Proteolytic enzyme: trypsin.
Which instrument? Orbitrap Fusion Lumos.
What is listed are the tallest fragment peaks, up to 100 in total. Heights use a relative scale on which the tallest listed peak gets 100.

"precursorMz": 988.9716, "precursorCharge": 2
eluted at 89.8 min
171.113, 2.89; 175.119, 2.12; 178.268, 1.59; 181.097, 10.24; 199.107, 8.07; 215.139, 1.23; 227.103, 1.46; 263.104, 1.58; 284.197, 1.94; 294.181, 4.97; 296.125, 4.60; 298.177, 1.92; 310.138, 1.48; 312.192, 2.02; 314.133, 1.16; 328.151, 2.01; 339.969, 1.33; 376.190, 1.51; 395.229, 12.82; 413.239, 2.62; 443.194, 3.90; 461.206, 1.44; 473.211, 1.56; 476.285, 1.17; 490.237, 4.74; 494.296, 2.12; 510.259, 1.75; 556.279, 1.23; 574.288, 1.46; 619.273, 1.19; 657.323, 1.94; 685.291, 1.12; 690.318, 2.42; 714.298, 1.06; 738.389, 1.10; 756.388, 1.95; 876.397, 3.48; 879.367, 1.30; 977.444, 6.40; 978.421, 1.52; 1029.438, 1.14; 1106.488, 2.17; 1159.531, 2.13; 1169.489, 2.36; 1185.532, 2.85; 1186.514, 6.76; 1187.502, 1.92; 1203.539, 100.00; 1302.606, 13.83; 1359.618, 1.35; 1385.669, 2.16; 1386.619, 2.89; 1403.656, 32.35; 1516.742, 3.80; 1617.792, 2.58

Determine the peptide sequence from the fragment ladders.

The neutral mass of the precursor (m/z 988.9716, 2+) is 1975.929 Da.

y ladder from the C-terminus, baseline water + proton = 19.018:
y1 175.119: +156.101 = R
y3 376.190: +201.071 = perhaps N + S (order unknown)
y4 490.237: +114.047 = N
y6 690.318: +200.081 = perhaps A + E (order unknown)
y7 876.397: +186.079 = W
y8 977.444: +101.047 = T
y9 1106.488: +129.044 = E
y10 1203.539: +97.051 = P
y11 1302.606: +99.067 = V
y12 1403.656: +101.050 = T
y13 1516.742: +113.086 = L/I
y14 1617.792: +101.050 = T
Delta (MH+ - last y): 359.14 = unidentified residues

b series, read from the N-terminus, beginning at a proton (1.007):
b2 263.104: +262.097 = perhaps D + F, or M + M (order unknown)
b4 461.206: +198.102 = perhaps P + T (order unknown)
b5 574.288: +113.082 = L/I

Across the two ladders, b 263.104 to the complement of y 1617.792: 97.05 = P

What the steps support is (262.097 Da)PTLTVPETW(200.081 Da)N(201.071 Da)R; they leave the rest open. Each L may be isoleucine.

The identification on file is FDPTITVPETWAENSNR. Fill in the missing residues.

262.097 Da is FD, whose residues add up to 262.095.
200.081 Da is AE, whose residues add up to 200.080.
201.071 Da is SN, whose residues add up to 201.075.
Total: 1975.928 Da calculated, 1975.929 Da from the precursor.

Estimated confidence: confident, 99%
Fragment matches: 171.113: internal-PT-CO; 175.119: y1+; 181.097: internal-PT-H2O; 199.107: internal-PT; 215.139: internal-TI; 227.103: internal-PE; 263.104: b2+; 294.181: internal-PTI-H2O; 296.125: internal-DPT-H2O; 298.177: internal-TVP; 310.138: internal-PET-H2O; 312.192: internal-PTI; 314.133: internal-DPT; 328.151: internal-PET; 376.190: y3+; 413.239: internal-PTIT; 443.194: b4-H2O+; 461.206: b4+; 473.211: y4-NH3+; 490.237: y4+; 556.279: b5-H2O+; 574.288: b5+; 657.323: b6-H2O+; 690.318: y6+; 756.388: b7-H2O+; 876.397: y7+; 977.444: y8+; 1106.488: y9+; 1185.532: y10-H2O+; 1186.514: y10-NH3+; 1203.539: y10+; 1302.606: y11+; 1386.619: y12-NH3+; 1403.656: y12+; 1516.742: y13+; 1617.792: y14+